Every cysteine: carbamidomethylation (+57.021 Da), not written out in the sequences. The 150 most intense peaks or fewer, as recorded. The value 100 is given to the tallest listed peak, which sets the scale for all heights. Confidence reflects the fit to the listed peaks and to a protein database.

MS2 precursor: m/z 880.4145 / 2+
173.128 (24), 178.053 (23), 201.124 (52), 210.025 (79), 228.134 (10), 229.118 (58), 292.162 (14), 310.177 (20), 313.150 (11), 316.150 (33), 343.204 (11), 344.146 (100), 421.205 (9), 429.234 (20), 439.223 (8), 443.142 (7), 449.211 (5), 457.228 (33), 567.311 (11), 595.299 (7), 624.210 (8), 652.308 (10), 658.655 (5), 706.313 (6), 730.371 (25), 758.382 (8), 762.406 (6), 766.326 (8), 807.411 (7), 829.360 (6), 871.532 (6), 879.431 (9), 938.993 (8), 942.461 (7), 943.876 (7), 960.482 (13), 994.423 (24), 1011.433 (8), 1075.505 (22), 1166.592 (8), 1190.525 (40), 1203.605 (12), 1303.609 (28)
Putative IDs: {"[Formyl]-SIDLLDDTEYKEYK": "60%", "S[Formyl]IDLLDDTEYKEYK": "25%", "something else": "15%"}
Measured neutral mass: 1758.814 Da
Fragment annotation (best match): 201.124 -> a2, 229.118 -> b2, 310.177 -> y2, 316.150 -> a3, 344.146 -> b3, 421.205 -> y3-H2O, 429.234 -> a4, 439.223 -> y3, 457.228 -> b4, 567.311 -> y4, 652.308 -> y10++, 730.371 -> y5, 942.461 -> y7-H2O, 960.482 -> y7, 1075.505 -> y8, 1190.525 -> y9, 1303.609 -> y10

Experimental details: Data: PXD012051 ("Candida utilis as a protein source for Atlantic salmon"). organism=Salmo salar. Experimental condition: material: blood plasma. Proteins were digested with trypsin. Acquisition instrument: Q Exactive.